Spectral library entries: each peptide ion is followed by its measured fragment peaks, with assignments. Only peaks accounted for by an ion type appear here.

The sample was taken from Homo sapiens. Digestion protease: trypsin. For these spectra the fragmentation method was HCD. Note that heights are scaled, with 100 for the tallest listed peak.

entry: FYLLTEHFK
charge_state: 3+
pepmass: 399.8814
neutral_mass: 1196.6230
m/e, Relative intensity, assignment
102.06, 2, immonium E
110.07, 23, immonium H
120.08, 100, immonium F
129.10, 19, y1-H2O
130.09, 8, y1-NH3
136.08, 69, immonium Y
147.11, 11, y1
199.18, 22, LL-CO internal
227.18, 2, LL internal
277.15, 6, y2-NH3
283.15, 13, a2
285.13, 11, HF internal
294.18, 12, y2
311.14, 3, b2
368.16, 9, TEH internal
431.24, 5, y3
560.29, 2, y4
661.33, 10, y5
774.41, 6, y6
Estimated probability: 99%

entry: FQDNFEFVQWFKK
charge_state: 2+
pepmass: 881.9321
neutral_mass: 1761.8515
m/e, Relative intensity, assignment
120.08, 100, immonium F
129.10, 15, y1-H2O
147.11, 11, y1
244.09, 10, QD internal
248.14, 13, a2
259.11, 16, b2-NH3
275.21, 18, y2
276.13, 45, b2
391.16, 20, b3
422.28, 10, y3
488.18, 10, b4-NH3
505.21, 10, b4
608.36, 21, y4
652.28, 9, b5
736.42, 19, y5
835.49, 15, y6
982.54, 23, y7
1111.59, 32, y8
1258.66, 17, y9
1487.73, 48, y11
Estimated probability: 99%